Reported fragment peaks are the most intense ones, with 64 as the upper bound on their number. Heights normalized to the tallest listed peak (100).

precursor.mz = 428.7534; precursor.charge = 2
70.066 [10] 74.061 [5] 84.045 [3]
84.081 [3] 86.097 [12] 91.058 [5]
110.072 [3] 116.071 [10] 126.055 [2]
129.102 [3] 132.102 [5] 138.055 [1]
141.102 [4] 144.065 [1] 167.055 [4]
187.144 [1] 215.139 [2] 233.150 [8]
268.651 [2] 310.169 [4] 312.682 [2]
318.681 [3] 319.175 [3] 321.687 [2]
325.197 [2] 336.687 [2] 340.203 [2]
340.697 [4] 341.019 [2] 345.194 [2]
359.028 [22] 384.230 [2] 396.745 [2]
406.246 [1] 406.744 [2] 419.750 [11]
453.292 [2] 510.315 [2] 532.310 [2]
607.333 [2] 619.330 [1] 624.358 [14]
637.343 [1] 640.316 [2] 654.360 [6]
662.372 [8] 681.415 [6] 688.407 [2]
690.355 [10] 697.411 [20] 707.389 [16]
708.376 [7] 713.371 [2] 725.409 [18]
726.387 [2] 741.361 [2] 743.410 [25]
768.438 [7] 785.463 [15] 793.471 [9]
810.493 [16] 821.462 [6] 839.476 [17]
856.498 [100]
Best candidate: APRKGNTL 99%
Molecular formula: C36H65N13O11; Theoretical neutral mass: 855.4926 Da; Backbone bonds with an ion: 7 of 7; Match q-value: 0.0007; Source protein: Negative elongation factor E (NELFE, P18615); Taxon: Homo sapiens
Peak annotations: {"y1+": 132.102, "y2+": 233.150, "y5+": 532.310, "y6+": 688.407, "y7+": 785.463, "b3+": 325.197, "b4+": 453.292, "b5+": 510.315, "b6+": 624.358, "b6++": 312.682, "b7+": 725.409, "y2-H2O+": 215.139, "y7-NH3+": 768.438, "y7-H2O++": 384.230, "b6-NH3+": 607.333, "b7-H2O+": 707.389, "b7-NH3+": 708.376, "a2+": 141.102, "a7+": 697.411, "prec-H2O++": 419.750, "prec+": 856.498, "imm. P": 70.066, "imm. T": 74.061, "imm. K-NH3": 84.081, "imm. L/I": 86.097}

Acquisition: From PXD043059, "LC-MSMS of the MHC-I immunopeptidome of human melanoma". Organism: Homo sapiens. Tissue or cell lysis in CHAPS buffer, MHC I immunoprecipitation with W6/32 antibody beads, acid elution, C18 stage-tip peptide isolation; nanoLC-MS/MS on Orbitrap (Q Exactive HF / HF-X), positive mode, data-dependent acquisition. Experimental condition: extract: MHC class I immunoprecipitated peptides. No protease was used to prepare these peptides.